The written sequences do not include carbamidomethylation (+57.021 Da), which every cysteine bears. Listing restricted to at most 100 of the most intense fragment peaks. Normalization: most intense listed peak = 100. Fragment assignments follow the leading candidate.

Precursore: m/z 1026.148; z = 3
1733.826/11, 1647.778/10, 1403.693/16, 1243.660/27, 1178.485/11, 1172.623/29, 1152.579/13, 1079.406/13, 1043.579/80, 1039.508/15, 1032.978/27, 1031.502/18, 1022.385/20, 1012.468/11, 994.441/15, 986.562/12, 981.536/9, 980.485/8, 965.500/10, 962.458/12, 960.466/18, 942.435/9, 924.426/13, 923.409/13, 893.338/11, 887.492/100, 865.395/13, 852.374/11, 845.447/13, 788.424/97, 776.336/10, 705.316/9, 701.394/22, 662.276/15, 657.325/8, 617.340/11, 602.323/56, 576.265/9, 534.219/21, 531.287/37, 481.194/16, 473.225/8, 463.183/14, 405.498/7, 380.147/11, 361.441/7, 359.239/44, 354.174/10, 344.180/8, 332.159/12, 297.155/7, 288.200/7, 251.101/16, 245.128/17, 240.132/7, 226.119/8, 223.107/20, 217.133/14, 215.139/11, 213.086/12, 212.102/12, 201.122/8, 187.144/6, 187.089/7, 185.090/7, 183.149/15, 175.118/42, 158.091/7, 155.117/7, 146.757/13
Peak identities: 175.12 is y1+ +R | 288.20 is y2+ +L | 359.24 is y3+ +A | 531.29 is y5+ +GD | 602.32 is y6+ +A | 701.39 is y7+ +V | 788.42 is y8+ +S | 887.49 is y9+ +V | 986.56 is y10+ +V | 1043.58 is y11+ +G | 1172.62 is y12+ +E | 1243.66 is y13+ +A | 1403.69 is y14+ +C | 1733.83 is y17+ +SDQ | 1032.98 is y20++ +PFS | 251.10 is b2+ +SY | 380.15 is b3+ +E | 481.19 is b4+ +T | 1012.47 is b9+ | 158.09 is y1-NH3+ | 463.18 is b4-H2O+ | 576.27 is b5-H2O+ | 705.32 is b6-H2O+ | 852.37 is b7-H2O+ | 923.41 is b8-H2O+ | 994.44 is b9-H2O+ | 223.11 is a2+ | 187.14 is internal-TL-CO | 215.14 is internal-TL | 217.13 is internal-PF-CO | 240.13 is internal-AAP | 245.13 is internal-PF | 332.16 is internal-PFS | 344.18 is internal-ETL | 473.23 is internal-ETLE | 534.22 is internal-PFSSD | 662.28 is internal-PFSSDQ
Candidates, best first:
1) SYETLEFAAPFSSDQCAEGVVSVAGDALR, 99%
Molecular formula: C133H202N34O48S | Monoisotopic mass: 3075.4131 Da | Matched intensity: 71% | Bond coverage: 18 of 28 | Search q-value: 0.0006 | Observed mass: 3075.422 Da

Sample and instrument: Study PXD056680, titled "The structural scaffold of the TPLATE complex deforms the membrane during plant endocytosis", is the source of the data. The sample is from Arabidopsis thaliana. The digestion used trypsin.